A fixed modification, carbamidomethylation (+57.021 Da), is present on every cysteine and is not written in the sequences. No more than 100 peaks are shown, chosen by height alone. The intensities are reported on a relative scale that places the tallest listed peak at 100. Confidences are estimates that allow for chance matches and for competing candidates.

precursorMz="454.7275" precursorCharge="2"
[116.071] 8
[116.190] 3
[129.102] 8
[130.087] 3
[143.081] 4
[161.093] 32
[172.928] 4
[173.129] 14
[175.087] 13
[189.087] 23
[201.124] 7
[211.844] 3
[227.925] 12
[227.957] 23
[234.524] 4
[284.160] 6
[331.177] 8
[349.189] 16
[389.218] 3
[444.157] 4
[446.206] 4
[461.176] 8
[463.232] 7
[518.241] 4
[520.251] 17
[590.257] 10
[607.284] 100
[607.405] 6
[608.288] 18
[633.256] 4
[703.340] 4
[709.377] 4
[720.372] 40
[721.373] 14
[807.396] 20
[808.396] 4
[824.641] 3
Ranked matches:
- TSISGNW[+15.9949]K (moderate, 75%)
- something unlisted (very low, 25%)
Interpreted peaks: y(5) = 607.284; y(6) = 720.372; a(2) = 161.093; b(2) = 189.087; y(7) = 807.396; y(5) isotope = 608.288; y(4) = 520.251; y(2) = 349.189; int(SI-CO) = 173.129; y(6) isotope = 721.373; y(5)-NH3 = 590.257; y(2)-H2O = 331.177; y(1)-H2O = 129.102; int(SGNW[+15.9949]) = 461.176; int(SI) = 201.124; y(3) = 463.232; b(3)-H2O = 284.160; y(6)-NH3 = 703.340; y(7) isotope = 808.396; precursor-NH3^2 = 446.206; y(1)-NH3 = 130.087

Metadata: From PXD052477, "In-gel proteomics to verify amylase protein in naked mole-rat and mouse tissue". The study's record names Mus musculus and Heterocephalus glaber. The sample: extract: in-gel tryptic digest. Proteins were cut into peptides with trypsin. Measured on Orbitrap Exploris 480 (HCD).